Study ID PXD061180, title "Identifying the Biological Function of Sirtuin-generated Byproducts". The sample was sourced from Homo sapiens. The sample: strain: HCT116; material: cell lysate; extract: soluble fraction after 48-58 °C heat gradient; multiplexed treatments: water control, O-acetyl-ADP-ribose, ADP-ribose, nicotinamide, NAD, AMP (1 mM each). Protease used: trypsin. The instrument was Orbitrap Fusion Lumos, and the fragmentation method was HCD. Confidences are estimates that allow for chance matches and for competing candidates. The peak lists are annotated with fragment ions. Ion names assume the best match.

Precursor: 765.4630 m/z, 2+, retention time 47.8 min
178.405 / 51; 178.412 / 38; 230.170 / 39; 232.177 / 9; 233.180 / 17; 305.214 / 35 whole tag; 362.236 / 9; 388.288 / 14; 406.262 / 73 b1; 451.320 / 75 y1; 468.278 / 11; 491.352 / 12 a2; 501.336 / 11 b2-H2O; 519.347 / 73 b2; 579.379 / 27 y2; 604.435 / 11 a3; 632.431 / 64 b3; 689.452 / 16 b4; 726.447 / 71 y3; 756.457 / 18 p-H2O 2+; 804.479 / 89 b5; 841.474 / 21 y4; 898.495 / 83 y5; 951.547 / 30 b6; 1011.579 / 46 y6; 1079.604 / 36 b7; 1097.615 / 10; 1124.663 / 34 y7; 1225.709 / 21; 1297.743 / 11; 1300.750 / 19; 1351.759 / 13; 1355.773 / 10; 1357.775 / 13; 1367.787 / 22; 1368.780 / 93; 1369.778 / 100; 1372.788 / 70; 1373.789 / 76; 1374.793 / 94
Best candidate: [+304.2071]-TIIGDFQK[+304.2071] - 0.99
Calculated monoisotopic mass: 1528.9110 Da; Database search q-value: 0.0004; Protein: Synapse-associated protein 1 (SYAP1, Q96A49); Observed mass: 1528.911 Da; Residues the ladder does not order: none